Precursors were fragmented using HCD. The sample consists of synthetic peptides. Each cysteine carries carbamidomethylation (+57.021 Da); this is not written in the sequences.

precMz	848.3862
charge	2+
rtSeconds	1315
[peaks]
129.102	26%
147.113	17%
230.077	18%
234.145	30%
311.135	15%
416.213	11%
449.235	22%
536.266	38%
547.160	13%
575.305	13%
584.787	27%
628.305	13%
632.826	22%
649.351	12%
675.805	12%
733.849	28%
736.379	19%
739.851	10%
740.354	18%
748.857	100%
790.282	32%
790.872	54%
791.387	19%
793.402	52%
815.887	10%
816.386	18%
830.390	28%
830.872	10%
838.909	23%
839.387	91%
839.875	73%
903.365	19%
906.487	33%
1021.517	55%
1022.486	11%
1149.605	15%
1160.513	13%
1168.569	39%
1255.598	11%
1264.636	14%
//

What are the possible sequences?
DNSDDKDLGSLSSQSK
ID confidence: confident, 99%

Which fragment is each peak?
839.387: parent-18(2+)
839.875: parent-17(2+)
1021.517: y(10)
790.872: y(15)(2+)
793.402: y(8)
536.266: y(5)
906.487: y(9)
790.282: b(7)
234.145: y(2)
733.849: y(14)(2+)
129.102: y(1)-18
632.826: y(12)(2+)
449.235: y(4)
903.365: b(8)
736.379: y(7)
230.077: b(2)
147.113: y(1)
1149.605: y(11)
1264.636: y(12)
1160.513: b(11)
547.160: b(5)
575.305: y(11)(2+)
649.351: y(6)
416.213: LSSQ internal

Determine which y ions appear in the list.
y1, y2, y4, y5, y6, y7, y8, y9, y10, y11, y12, y14 and y15.

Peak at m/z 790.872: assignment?
m/z 790.872 is labelled y(15)(2+), which refers to the last 15 residues (NSDDKDLGSLSSQSK), charge 2+.

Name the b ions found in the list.
b2, b5, b7, b8 and b11.